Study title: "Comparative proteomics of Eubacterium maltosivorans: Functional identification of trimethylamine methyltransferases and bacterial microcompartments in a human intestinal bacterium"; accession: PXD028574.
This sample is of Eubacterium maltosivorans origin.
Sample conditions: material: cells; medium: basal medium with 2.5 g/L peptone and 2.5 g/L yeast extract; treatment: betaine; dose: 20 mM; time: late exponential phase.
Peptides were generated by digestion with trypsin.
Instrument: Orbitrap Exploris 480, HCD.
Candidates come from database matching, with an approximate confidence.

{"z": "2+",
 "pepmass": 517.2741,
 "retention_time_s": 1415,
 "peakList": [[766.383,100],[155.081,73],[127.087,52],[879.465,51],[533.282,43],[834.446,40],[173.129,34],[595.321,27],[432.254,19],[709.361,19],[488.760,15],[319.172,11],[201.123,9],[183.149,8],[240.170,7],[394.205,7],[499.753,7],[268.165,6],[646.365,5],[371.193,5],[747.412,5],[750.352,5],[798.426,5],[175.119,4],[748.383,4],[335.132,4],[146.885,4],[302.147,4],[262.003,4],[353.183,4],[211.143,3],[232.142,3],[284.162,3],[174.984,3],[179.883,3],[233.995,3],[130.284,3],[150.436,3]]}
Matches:
* GPLGNYLSGR 0.99
PTMs: none; Molecular formula: C45H72N14O14; Precursor mass error: -1.5 ppm; Termini: one end was not made by the enzyme
Fragment ions: 127.09 is a2; 155.08 is b2; 173.13 is LS-CO internal; 175.12 is y1; 183.15 is PL-CO internal; 201.12 is LS internal; 211.14 is PL internal; 232.14 is y2; 240.17 is a3; 268.17 is b3; 302.15 is y3-NH3; 319.17 is y3; 335.13 is GNY internal; 432.25 is y4; 488.76 is y9++; 595.32 is y5; 709.36 is y6; 766.38 is y7; 879.47 is y8